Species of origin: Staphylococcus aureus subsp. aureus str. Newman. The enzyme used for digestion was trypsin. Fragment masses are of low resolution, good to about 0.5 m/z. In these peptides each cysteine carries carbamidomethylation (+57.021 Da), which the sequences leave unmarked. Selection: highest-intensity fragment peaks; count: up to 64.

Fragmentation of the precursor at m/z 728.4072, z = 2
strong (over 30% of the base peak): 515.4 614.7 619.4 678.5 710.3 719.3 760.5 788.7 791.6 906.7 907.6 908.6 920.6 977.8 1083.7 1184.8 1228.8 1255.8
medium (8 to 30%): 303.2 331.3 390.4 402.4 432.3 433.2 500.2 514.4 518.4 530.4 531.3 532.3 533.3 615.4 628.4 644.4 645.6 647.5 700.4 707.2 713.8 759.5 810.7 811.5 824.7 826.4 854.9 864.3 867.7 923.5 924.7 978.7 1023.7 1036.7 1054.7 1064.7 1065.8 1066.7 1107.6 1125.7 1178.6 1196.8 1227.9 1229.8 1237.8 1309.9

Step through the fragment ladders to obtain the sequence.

The precursor m/z of 728.4072 at charge 2+ translates to a neutral mass of 1454.800 Da.

y ions in order from the C-terminus, measured from water plus a proton (19.018):
y? 331.3: +312.3 = possibly R + R
y? 402.4: +71.1 = A
y? 515.4: +113.0 = L/I
y? 678.5: +163.1 = Y
y? 791.6: +113.1 = L/I
y? 920.6: +129.0 = E
y? 1083.7: +163.1 = Y
y? 1184.8: +101.1 = T
y? 1255.8: +71.0 = A
Whole peptide (MH+) minus the last y ion: 200.0 = possibly A + E, or L/I + S, or T + V

b series, read from the N-terminus, starting from a proton (1.007):
b? 1054.7: +1053.7 = an unread stretch
b? 1125.7: +71.0 = A
b? 1196.8: +71.1 = A
b? 1309.9: +113.1 = L/I
From: last b ion; to: whole peptide (MH+ - H2O); difference: 127.9 = K/Q

What the steps support is <200.0>ATYELYLAAL(K/Q); they leave the rest open. L stands for leucine or isoleucine, which have the same mass.

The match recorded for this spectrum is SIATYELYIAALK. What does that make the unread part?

200.0 Da is SI, whose residues add up to 200.116.
Total: 1454.802 Da calculated, 1454.800 Da from the precursor.

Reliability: 0.99
Explained peaks:
920.6	y8
1255.8	y11
1083.7	y9
719.3	p-H2O 2+
678.5	y6
1184.8	y10
760.5	b7-H2O
791.6	y7
515.4	y5
647.5	b6-H2O
1107.6	b10-H2O
923.5	b8-H2O
518.4	b5-H2O
1309.9	b12
331.3	y3
628.4	y11 2+
1237.8	y11-H2O
1036.7	b9-H2O
1125.7	b10
402.4	y4
1196.8	b11
1054.7	b9
1178.6	b11-H2O